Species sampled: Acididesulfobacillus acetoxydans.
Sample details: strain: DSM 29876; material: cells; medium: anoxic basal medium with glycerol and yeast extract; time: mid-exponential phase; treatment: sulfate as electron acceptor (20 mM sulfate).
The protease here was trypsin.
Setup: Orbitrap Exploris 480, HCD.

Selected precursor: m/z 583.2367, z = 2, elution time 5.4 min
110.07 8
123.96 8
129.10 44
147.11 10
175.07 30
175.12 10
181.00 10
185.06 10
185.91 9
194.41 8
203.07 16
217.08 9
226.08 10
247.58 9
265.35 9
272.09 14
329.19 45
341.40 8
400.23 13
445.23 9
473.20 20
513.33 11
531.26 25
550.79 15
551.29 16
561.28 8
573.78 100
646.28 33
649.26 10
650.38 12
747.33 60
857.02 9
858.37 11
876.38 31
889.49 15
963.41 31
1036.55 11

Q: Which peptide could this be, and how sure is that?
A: DSSETDSDGPR
Probability correct: 99%

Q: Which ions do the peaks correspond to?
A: 175.07: a2; 175.12: y1; 185.06: b2-H2O; 203.07: b2; 217.08: internal SE; 272.09: b3-H2O; 329.19: y3; 473.20: y9-H2O^2; 531.26: y5; 646.28: y6; 747.33: y7; 858.37: y8-H2O; 876.38: y8; 963.41: y9

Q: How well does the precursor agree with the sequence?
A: Theory gives m/z 583.2338; the error is then +4.9 ppm.

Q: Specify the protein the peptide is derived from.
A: asparaginase (DEACI_1809, A0A8S0XBE9), residues 115 to 125.